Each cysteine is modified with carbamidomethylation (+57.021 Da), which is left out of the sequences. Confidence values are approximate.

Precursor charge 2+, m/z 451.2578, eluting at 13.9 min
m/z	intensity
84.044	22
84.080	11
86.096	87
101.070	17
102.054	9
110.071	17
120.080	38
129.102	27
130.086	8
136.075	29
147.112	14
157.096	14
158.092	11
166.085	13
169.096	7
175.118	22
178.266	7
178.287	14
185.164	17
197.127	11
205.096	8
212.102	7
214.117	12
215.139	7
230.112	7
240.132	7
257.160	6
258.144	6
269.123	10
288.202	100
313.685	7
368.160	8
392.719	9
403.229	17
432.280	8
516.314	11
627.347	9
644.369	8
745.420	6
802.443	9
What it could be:
* VGTQIDLR, near certain
Modified residues: none; Elemental formula: C38H68N12O13; Precursor error: -2.0 ppm; Share of listed intensity explained: 61%; Backbone bonds with an ion: 7 of 7; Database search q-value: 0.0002; Protein: Cell division control protein 42 homolog (CDC42, P60953); Position in protein: 113-120; Measured neutral mass: 900.501 Da
Annotation: {"84.044": "immonium Q-NH3", "86.096": "immonium L/I", "101.070": "immonium Q", "129.102": "a2", "157.096": "b2", "158.092": "y1-NH3", "175.118": "y1", "212.102": "internal TQ-H2O", "230.112": "internal TQ", "240.132": "b3-H2O", "258.144": "b3", "288.202": "y2", "313.685": "y5-H2O++", "392.719": "y7-H2O++", "403.229": "y3", "516.314": "y4", "627.347": "y5-NH3", "644.369": "y5", "745.420": "y6", "802.443": "y7"}

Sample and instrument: The sample comes from Homo sapiens. Experimental condition: material: conditioned medium; strain: leader subpopulation. The digesting enzyme was trypsin. Fragmentation: HCD; instrument: Thermo Orbitrap Fusion Lumos Tribrid.